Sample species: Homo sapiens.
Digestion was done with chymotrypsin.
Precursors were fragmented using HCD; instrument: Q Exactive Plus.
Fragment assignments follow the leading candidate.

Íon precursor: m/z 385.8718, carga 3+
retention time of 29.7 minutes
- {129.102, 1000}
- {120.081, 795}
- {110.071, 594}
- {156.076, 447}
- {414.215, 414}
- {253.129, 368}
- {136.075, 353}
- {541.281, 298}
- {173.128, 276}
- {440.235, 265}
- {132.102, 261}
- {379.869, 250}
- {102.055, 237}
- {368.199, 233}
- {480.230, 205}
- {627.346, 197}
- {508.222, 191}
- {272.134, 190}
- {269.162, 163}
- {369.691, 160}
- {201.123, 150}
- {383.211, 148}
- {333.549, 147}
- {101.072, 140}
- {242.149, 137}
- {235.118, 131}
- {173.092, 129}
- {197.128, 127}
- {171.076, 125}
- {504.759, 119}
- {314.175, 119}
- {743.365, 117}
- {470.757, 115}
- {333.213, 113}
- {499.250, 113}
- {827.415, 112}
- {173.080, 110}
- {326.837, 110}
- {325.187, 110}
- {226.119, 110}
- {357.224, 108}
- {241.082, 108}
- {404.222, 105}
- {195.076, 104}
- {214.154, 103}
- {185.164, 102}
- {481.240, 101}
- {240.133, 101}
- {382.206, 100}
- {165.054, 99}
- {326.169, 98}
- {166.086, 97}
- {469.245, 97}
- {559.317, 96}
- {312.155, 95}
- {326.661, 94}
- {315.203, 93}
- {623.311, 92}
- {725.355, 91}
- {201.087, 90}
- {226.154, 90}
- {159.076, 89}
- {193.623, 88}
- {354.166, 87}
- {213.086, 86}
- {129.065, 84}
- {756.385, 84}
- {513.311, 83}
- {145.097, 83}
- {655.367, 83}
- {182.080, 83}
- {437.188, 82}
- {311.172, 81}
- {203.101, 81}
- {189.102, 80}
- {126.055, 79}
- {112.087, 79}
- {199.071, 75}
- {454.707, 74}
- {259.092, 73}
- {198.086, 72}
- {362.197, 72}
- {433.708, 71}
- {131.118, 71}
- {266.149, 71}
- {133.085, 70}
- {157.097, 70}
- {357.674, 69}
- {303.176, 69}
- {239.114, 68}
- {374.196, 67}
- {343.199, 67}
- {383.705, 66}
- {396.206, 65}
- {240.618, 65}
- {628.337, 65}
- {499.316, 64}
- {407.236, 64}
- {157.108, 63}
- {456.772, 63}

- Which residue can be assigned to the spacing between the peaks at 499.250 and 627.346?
  The interval measures 128.096 and matches lysine (K), residue mass 128.095.

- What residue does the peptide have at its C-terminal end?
  Leucine or isoleucine, symbol L/I.

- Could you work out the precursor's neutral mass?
  Applying (m/z − 1.00728) × 3 yields 1154.594 Da.

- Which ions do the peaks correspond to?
  y1: 132.10
y2: 269.16
y4: 499.25
y5: 627.35
y5^2: 314.18
y6: 756.39
y7: 827.42
y7^2: 414.22
y8^2: 470.76
y4-H2O: 481.24
y6-H2O^2: 369.69
b2-H2O: 198.09
b2-NH3: 199.07
b3-H2O: 311.17
b3-NH3: 312.16
b4-H2O: 382.21
a1: 101.07
prec-H2O^3: 379.87
immonium E: 102.06
immonium H: 110.07

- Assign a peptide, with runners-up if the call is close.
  {"QSLAEKETHL": 0.99}

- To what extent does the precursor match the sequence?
  Since the calculated m/z is 385.8717, the error works out to +0.4 ppm.

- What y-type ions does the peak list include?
  y1, y2, y4, y5, y6, y7 and y8.

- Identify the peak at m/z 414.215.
  m/z 414.215 = y7^2; the last 7 residues (AEKETHL), charge 2+.

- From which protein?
  ELKS/Rab6-interacting/CAST family member 1 (ERC1, Q8IUD2), residues 900 to 909.